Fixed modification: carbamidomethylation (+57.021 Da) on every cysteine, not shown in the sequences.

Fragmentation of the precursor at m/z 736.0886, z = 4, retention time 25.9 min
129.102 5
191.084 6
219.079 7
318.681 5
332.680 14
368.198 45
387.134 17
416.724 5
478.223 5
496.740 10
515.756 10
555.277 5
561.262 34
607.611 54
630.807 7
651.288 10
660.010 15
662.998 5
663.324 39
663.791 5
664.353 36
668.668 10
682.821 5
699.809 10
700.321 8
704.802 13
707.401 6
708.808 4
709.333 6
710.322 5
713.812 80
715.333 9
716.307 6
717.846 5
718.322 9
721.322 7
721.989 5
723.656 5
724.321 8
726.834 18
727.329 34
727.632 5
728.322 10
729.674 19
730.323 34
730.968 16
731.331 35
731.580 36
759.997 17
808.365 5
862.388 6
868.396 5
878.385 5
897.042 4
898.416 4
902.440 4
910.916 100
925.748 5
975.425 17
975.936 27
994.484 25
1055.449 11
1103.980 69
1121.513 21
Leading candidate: ARPPGGGAAPCEPGCQCRAPMVSVSSER
Estimated probability: 0.90
Chemical formula: C117H193N41O40S4 | Error: +1.4 ppm | Explained intensity: 50% | Precursor neutral mass: 2940.325 Da | Order not fixed by the main ion series: A1-A8, G14-C15, Q16-A19, P20-V22, S23-V24, S25-R28
Assigned peaks:
  332.680 b8^2
  368.198 b9^2
  387.134 PCE internal
  416.724 b10^2
  478.223 y4
  496.740 b11^2
  561.262 b12^2
  607.611 y16^3
  664.353 b8
  718.322 b15^2
  731.580 precursor-H2O^4
  759.997 b22^3
  862.388 y15^2
  910.916 y16^2
  975.425 y17^2
  975.936 b19^2
  1055.449 y18^2
  1103.980 y19^2
  1121.513 b12

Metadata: Recorded for this sample: run type: standard. Fragmentation used: HCD. These are synthetic peptides, not a digest.